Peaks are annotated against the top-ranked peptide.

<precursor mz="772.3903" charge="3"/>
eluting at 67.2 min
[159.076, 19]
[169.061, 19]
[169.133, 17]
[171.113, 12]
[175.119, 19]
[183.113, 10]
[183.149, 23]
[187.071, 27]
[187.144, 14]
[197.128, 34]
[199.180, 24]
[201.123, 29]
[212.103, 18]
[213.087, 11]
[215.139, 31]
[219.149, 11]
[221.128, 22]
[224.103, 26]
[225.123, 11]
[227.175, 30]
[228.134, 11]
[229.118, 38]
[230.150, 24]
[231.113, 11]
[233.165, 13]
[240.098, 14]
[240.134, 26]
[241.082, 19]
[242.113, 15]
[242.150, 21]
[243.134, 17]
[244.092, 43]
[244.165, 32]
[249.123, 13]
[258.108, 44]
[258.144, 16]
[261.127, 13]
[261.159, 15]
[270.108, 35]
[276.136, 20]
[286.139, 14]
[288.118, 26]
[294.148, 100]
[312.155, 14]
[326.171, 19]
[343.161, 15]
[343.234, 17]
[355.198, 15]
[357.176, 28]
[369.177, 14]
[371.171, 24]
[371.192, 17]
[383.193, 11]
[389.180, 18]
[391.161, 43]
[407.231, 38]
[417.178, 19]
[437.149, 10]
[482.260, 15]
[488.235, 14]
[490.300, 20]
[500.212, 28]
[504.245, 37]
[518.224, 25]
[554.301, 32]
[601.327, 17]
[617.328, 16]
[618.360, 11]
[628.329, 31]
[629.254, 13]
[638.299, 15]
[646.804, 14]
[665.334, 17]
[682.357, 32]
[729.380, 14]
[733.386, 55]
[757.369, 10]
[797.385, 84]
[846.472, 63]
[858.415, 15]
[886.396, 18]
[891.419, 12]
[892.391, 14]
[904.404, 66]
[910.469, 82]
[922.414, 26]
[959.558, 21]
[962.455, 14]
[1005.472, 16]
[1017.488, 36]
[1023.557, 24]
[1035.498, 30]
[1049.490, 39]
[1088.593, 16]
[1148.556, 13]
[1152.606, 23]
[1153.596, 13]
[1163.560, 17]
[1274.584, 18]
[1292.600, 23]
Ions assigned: {"294.148": "y2 +M[+15.9949]K", "407.231": "y3 +I", "554.301": "y4 +F", "682.357": "y5 +Q", "797.385": "y6 +D", "910.469": "y7 +I", "1023.557": "y8 +I", "1152.606": "y9 +E", "187.071": "b2 +EG", "288.118": "b3 +T", "922.414": "b8", "1035.498": "b9 +I", "1163.560": "b10 +Q", "1292.600": "b11 +E", "646.804": "b11^2", "230.150": "y2-64", "276.136": "y2-18", "343.234": "y3-64", "490.300": "y4-64", "618.360": "y5-64", "665.334": "y5-17", "733.386": "y6-64", "846.472": "y7-64", "959.558": "y8-64", "1088.593": "y9-64", "169.061": "b2-18", "270.108": "b3-18", "417.178": "b4-18", "518.224": "b5-18", "904.404": "b8-18", "1017.488": "b9-18", "1274.584": "b11-18", "159.076": "a2", "357.176": "int IDQ", "371.192": "int EIQ", "391.161": "int DQF", "488.235": "int TEKE", "504.245": "int IDQF"}
Assignment: EGTFTEKEIQEIIDQFIM[+15.9949]K (prob. 99%)
Modified residues: oxidation on M18; Chemical formula: C103H163N23O35S; Monoisotopic mass: 2314.1403 Da; Error: +3.8 ppm; Stretches of unproven order: E1-G2, F4-E8, M18-K19

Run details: The sample comes from Roseburia intestinalis L1-82. Proteolysis: trypsin. The measurements used Q Exactive as the mass spectrometer and HCD for fragmentation.